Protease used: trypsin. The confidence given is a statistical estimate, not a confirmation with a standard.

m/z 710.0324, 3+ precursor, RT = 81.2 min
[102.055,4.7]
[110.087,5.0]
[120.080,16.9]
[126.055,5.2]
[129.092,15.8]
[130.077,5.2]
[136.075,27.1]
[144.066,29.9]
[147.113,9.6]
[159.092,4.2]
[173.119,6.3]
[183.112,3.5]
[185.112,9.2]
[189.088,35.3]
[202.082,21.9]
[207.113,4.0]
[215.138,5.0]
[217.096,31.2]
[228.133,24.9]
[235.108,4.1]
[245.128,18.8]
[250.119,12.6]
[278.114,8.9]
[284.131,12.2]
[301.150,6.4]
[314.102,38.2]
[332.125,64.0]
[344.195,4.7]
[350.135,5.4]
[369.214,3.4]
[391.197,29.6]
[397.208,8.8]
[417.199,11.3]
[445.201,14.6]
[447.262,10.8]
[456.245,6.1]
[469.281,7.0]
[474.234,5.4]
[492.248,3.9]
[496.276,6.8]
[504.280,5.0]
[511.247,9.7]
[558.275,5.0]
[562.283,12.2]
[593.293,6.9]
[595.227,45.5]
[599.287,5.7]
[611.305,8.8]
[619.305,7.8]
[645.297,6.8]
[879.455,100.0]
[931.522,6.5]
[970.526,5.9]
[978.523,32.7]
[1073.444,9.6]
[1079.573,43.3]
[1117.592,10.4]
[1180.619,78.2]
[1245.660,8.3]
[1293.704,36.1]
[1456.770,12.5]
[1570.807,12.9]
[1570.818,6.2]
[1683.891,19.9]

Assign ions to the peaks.
120.080 → imm(F)
136.075 → imm(Y)
147.113 → y1
189.088 → a2
215.138 → int LT
228.133 → int LN
250.119 → int NY-CO
278.114 → int NY
301.150 → int DGK
314.102 → b3-H2O
391.197 → int LNY
456.245 → int DILN
492.248 → int NYLT
504.280 → int ILNY
558.275 → b5
562.283 → y5
879.455 → y8
978.523 → y9
1079.573 → y10
1180.619 → y11
1293.704 → y12
1456.770 → y13
1570.807 → y14
1683.891 → y15

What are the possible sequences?
DTDILNYLTTVGLFDDGKK [near certain, 99%]

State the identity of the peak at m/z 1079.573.
Peak m/z 1079.573 -> y10: the last 10 residues (TVGLFDDGKK), charge 1+.

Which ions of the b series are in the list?
b5.